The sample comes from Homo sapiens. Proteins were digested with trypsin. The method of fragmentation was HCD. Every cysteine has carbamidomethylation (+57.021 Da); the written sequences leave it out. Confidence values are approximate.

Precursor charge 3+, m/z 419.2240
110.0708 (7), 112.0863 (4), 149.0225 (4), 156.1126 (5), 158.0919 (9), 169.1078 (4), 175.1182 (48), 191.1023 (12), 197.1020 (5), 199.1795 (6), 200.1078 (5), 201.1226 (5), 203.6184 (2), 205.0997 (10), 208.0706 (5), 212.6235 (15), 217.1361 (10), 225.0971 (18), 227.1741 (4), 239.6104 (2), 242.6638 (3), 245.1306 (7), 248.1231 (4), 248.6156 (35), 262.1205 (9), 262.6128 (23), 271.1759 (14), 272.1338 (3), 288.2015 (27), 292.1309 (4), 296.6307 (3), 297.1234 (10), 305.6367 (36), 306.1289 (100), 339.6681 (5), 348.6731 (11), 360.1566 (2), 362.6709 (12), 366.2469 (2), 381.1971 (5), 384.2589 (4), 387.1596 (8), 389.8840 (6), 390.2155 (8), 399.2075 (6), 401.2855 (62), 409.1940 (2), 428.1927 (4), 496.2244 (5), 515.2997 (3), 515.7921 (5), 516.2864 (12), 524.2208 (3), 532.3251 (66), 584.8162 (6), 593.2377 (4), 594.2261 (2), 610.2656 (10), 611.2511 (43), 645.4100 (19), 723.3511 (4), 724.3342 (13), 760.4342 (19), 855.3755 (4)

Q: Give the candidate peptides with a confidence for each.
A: SHRN[+0.9840]DIMLLR, secure, 99%

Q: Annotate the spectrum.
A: immonium H (110.0708), immonium R-NH3 (112.0863), y(1)-NH3 (158.0919), y(1) (175.1182), b(3) 2+ (191.1023), a(2) (197.1020), LL-CO internal (199.1795), IM-CO internal (217.1361), b(2) (225.0971), LL internal (227.1741), b(4)-H2O 2+ (239.6104), IM internal (245.1306), b(4) 2+ (248.6156), y(2)-NH3 (271.1759), RN[+0.9840] internal (272.1338), y(2) (288.2015), b(5)-H2O 2+ (297.1234), b(5) 2+ (306.1289), DIM internal (360.1566), b(6) 2+ (362.6709), b(3) (381.1971), y(3)-NH3 (384.2589), RN[+0.9840]D internal (387.1596), y(3) (401.2855), HRN[+0.9840] internal (409.1940), b(7) 2+ (428.1927), b(4) (496.2244), y(4)-NH3 (515.2997), y(8) 2+ (516.2864), HRN[+0.9840]D internal (524.2208), y(4) (532.3251), y(9) 2+ (584.8162), b(5)-H2O (593.2377), b(5)-NH3 (594.2261), b(5) (611.2511), y(5) (645.4100), b(6) (724.3342), y(6) (760.4342), b(7) (855.3755)

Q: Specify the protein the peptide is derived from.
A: Kallikrein-15 (KLK15, Q9H2R5), residues 102 to 111.

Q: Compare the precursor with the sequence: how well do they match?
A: The error is -0.1 ppm relative to the theoretical m/z of 419.2240.

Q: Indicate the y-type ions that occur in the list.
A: y1, y2, y3, y4, y5, y6, y8 and y9.